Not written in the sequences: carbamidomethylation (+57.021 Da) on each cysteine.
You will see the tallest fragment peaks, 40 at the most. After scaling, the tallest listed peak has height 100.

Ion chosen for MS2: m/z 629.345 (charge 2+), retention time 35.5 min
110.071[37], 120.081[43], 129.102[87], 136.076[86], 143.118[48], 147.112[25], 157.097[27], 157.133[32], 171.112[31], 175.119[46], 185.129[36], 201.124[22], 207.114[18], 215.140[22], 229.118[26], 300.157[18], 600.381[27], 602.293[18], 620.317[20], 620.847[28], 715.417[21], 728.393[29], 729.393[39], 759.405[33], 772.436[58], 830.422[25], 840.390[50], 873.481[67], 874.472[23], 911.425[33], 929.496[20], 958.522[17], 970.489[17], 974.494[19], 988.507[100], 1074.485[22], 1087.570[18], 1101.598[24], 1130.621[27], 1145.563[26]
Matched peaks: 129.102: a2, 157.097: b2, 175.119: y1, 300.157: internal N[Deamidated]AL, 600.381: y5, 715.417: y6, 772.436: y7, 873.481: y8, 970.489: y9-H2O, 988.507: y9, 1101.598: y10
First choice: GVIDTGN[Deamidated]ALIQR 0.98
Modified residues: deamidation on N7
Explained intensity: 36%
Bond coverage: 7 of 11
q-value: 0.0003
Neutral mass: 1256.675 Da
Order not shown by the fragments: G1-V2, A8-Q11

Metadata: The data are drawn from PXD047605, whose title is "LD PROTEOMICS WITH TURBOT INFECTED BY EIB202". The biological source of the sample is Scophthalmus maximus. The sample: material: liver lipid droplets; time: 48 hours post-injection; treatment: PBS injection (control). For digestion, trypsin was used. Spectra were recorded on Q Exactive HF using HCD fragmentation.